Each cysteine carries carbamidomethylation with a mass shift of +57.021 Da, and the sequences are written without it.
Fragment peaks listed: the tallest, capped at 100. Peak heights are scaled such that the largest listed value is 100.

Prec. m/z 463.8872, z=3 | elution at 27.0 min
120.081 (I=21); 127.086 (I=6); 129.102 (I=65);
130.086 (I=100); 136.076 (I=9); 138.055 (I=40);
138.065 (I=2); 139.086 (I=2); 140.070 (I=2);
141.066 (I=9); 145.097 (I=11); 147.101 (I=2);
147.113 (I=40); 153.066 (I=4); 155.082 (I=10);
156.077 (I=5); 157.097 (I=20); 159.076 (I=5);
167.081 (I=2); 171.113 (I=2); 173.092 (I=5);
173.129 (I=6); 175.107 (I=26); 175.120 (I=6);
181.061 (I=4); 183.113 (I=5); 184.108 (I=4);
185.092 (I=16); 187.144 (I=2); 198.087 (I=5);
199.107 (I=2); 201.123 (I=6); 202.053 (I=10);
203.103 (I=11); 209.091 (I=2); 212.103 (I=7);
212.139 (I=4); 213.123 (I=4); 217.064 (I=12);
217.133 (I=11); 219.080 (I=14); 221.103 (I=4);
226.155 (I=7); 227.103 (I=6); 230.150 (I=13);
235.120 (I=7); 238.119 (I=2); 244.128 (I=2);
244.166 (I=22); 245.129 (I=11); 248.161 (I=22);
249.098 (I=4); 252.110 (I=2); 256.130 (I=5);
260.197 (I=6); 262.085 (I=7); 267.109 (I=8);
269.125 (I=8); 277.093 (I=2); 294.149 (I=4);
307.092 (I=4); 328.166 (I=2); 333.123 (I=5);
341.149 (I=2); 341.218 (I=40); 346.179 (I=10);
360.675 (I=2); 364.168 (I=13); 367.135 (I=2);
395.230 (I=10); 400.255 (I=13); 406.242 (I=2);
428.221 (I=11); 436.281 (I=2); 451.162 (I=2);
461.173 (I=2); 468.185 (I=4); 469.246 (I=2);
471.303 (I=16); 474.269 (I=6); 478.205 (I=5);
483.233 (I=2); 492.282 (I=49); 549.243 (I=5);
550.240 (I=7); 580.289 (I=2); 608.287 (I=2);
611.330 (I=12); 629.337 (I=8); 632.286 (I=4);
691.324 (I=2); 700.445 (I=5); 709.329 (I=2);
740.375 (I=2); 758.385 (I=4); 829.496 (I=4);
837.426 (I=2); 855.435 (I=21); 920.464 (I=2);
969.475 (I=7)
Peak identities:
147.113,y1
248.161,y2
395.230,y3
492.282,y4
629.337,y5
758.385,y6
855.435,y7
428.221,y7++
969.475,y8
203.103,b2
129.102,y1-H2O
130.086,y1-NH3
230.150,y2-H2O
474.269,y4-H2O
611.330,y5-H2O
740.375,y6-H2O
837.426,y7-H2O
550.240,y9-NH3++
185.092,b2-H2O
256.130,b3-H2O
175.107,a2
145.097,TA-CO internal
155.082,TA-H2O internal
173.092,TA internal
184.108,NP-CO internal
199.107,PE-CO internal
209.091,PE-H2O internal
212.103,NP internal
217.133,PF-CO internal
219.080,AM(+15.99) internal
227.103,PE internal
235.120,HP internal
245.129,PF internal
249.098,EH-H2O internal
262.085,M(+15.99)N internal
267.109,EH internal
328.166,PFT-H2O internal
333.123,AM(+15.99)N internal
341.149,NPE internal
346.179,PFT internal
478.205,NPEH internal
483.233,HPFT internal
608.287,PEHPF internal
709.329,PEHPFT internal
120.081,Imm-F
ID: TTAM(+15.99)NPEHPFTK
Confidence in the match: 0.99
Alternatives: none in contention
Elemental formula: C60H92N16O20S; Monoisotopic mass: 1388.6395 Da; Backbone bonds with an ion: 9 of 11; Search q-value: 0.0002; Protein's organism: Treponema denticola

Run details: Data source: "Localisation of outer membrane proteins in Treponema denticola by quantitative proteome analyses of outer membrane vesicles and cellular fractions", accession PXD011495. The specimen is from Treponema denticola ATCC 35405. The proteins were cleaved with trypsin. MS/MS acquired on Q Exactive.